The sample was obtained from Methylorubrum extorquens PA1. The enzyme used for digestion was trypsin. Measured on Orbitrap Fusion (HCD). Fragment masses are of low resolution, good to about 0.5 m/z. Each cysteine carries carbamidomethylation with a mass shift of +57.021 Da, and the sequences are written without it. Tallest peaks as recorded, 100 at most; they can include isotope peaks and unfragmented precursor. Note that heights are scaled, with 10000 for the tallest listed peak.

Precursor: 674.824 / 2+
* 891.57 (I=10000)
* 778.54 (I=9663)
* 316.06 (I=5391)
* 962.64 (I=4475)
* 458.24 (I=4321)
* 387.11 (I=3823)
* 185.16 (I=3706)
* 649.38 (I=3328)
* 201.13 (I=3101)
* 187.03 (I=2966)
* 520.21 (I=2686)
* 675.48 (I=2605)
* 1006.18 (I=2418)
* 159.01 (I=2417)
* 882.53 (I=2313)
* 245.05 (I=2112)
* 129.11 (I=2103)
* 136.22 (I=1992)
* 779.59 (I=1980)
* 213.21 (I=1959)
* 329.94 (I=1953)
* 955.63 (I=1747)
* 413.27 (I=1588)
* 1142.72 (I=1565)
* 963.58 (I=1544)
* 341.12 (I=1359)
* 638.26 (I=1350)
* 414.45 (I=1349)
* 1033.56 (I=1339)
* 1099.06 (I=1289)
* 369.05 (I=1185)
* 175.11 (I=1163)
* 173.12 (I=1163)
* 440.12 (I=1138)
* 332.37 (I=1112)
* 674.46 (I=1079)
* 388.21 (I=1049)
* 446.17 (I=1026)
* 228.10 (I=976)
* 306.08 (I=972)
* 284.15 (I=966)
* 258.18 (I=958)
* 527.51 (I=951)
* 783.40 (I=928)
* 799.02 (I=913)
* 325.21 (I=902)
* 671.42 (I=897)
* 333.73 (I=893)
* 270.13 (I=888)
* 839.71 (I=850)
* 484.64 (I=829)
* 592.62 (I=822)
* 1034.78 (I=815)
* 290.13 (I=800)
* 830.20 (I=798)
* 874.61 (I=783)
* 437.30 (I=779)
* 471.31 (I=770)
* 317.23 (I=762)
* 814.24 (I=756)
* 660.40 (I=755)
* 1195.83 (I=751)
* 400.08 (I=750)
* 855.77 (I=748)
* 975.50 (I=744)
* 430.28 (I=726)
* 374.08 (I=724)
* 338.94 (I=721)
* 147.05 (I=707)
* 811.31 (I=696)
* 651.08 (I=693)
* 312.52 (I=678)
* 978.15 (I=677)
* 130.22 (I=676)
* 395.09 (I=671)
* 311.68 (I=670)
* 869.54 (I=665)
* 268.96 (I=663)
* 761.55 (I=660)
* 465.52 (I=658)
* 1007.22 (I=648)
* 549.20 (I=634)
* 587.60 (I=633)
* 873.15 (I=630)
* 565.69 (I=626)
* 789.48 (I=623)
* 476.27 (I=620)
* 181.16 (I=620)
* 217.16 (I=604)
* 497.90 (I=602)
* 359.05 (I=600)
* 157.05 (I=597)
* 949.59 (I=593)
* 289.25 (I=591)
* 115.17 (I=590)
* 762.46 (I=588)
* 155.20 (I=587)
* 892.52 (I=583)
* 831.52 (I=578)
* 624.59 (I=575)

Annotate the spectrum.
157.05 (y1-18), 159.01 (a2), 175.11 (y1), 187.03 (b2), 270.13 (y2-18), 316.06 (b3), 359.05 (a4), 369.05 (b4-18), 387.11 (b4), 388.21 (b4 isotope), 430.28 (a5), 440.12 (b5-18), 458.24 (b5), 520.21 (y4), 649.38 (y5), 778.54 (y6), 779.59 (y6 isotope), 811.31 (b8-18), 874.61 (y7-17), 891.57 (y7), 892.52 (y7 isotope), 962.64 (y8), 963.58 (y8 isotope), 1033.56 (y9)

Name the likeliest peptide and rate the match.
ADEAAIEETMLR (confidence 99%)